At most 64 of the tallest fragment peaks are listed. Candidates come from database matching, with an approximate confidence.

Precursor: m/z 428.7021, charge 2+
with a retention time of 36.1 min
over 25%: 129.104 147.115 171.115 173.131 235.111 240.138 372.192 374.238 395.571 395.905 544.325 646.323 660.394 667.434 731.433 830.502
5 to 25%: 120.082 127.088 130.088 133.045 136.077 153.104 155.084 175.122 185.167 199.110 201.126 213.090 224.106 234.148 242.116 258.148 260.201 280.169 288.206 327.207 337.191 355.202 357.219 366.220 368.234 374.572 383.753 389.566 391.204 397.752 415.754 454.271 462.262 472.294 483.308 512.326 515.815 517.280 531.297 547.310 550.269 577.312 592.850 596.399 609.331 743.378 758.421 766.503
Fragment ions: {"147.115": "y1 +K", "234.148": "y2 +S", "462.262": "y4 +LD", "609.331": "y5 +F", "130.088": "y1-17", "133.045": "a1", "120.082": "F immonium"}
Likeliest peptide: C[+57.0215]SFLDSK (90%)
Modifications: carbamidomethylation on C1
Calculated mass: 855.3797 Da
Mass error: +11.7 ppm
Matched intensity: 9%
Bonds covered: 4 of 6
Order not fixed by the main ion series: C1-S2, L4-D5

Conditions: Conditions of this sample: material: bacterial cells; medium: meat simulation medium; time: exponential growth phase. The proteins had been digested by trypsin. Precursors were fragmented using HCD; instrument: Q Exactive HF-X.